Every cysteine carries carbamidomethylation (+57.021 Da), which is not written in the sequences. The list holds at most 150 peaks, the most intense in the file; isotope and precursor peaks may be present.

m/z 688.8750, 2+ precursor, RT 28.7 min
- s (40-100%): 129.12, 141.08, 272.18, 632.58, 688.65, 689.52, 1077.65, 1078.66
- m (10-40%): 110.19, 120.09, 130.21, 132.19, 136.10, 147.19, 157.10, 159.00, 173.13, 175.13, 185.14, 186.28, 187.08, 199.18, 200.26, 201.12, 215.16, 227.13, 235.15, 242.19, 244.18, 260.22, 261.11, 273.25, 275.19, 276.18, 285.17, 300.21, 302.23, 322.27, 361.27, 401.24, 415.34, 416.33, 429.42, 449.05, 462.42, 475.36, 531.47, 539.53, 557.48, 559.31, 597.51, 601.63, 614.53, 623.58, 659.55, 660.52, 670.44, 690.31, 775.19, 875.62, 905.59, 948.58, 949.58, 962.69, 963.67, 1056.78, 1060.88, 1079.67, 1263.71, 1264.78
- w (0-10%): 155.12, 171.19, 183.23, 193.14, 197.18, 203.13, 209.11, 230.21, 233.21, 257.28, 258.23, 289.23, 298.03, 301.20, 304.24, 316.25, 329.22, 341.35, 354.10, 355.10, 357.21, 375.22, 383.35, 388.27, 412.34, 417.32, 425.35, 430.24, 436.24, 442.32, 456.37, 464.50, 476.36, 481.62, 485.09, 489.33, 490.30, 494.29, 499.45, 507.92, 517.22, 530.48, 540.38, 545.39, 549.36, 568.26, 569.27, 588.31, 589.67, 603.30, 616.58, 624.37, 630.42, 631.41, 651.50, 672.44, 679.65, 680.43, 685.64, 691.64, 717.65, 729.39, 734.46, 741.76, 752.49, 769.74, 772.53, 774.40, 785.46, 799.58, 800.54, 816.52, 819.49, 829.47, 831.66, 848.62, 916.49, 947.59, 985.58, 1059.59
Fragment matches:
147.19 y1+ +K
275.19 y2+ +K
388.27 y3+ +L
475.36 y4+ +S
659.55 y6+ +AL
875.62 y8+ +TD
962.69 y9+ +S
1077.65 y10+ +D
539.53 y10++
1263.71 y11+ +W
632.58 y11++
300.21 b2+ +IW
415.34 b3+ +D
603.30 b5+ +ST
129.12 y1-H2O+
257.28 y2-H2O+
1059.59 y10-H2O+
272.18 a2+
159.00 immonium W
416.33 b3+ iso1
476.36 y4+ iso1
660.52 y6+ iso1
963.67 y9+ iso1
1078.66 y10+ iso1
Leading candidate: IWDSTDALSLKK [99%]
Mods: none | Molecular formula: C62H101N15O20 | Error: +0.5 ppm | Observed mass: 1375.735 Da | Order not shown by the fragments: A7-L8

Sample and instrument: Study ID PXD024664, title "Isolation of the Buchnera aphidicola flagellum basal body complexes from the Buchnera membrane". The biological material was derived from Buchnera aphidicola str. APS (Acyrthosiphon pisum). Conditions of this sample: strain: APS (symbiont of Acyrthosiphon pisum); material: Buchnera cells isolated from pea aphids; host: Acyrthosiphon pisum line LSR1, 4th instar. Cleaved with trypsin. The mass spectrometer used for acquisition was Orbitrap Fusion. Low-resolution MS/MS; allow 0.5 m/z on fragment masses.